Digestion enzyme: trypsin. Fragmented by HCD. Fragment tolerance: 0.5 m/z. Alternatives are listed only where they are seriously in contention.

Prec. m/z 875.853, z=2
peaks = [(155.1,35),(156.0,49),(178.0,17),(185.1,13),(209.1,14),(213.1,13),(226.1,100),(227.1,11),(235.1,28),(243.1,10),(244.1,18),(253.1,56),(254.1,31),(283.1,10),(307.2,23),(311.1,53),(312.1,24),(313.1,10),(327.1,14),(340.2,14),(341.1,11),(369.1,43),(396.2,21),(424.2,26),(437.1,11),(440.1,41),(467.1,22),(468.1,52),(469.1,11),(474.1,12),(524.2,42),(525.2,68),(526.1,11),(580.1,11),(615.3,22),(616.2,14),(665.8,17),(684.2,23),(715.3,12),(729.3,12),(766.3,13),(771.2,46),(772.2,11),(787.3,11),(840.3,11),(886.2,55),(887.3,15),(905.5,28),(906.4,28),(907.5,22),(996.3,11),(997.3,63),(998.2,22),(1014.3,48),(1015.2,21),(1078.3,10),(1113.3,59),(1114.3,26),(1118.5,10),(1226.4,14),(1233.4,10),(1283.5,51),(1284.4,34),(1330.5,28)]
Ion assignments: 307.2 [y2 +C(cam)K]; 467.1 [y3 +C(cam)]; 524.2 [y4 +G]; 684.2 [y5 +C(cam)]; 771.2 [y6 +S]; 886.2 [y7 +D]; 1014.3 [y8 +Q]; 1113.3 [y9 +V]; 1226.4 [y10 +L]; 1283.5 [y11 +G]; 312.1 [b3 +C(pyrocam)AP]; 369.1 [b4 +G]; 468.1 [b5 +V]; 525.2 [b6 +G]; 996.3 [y8-18]; 997.3 [y8-17]; 440.1 [a5]; 469.1 [b5 isotope]; 526.1 [b6 isotope]; 772.2 [y6 isotope]; 887.3 [y7 isotope]; 998.2 [y8-17 isotope]; 1015.2 [y8 isotope]; 1114.3 [y9 isotope]
Sequence: C(pyrocam)APGVGLVQDSC(cam)GC(cam)C(cam)K
Chance of being right: 0.70
Close rivals: none found
Measured neutral mass: 1749.691 Da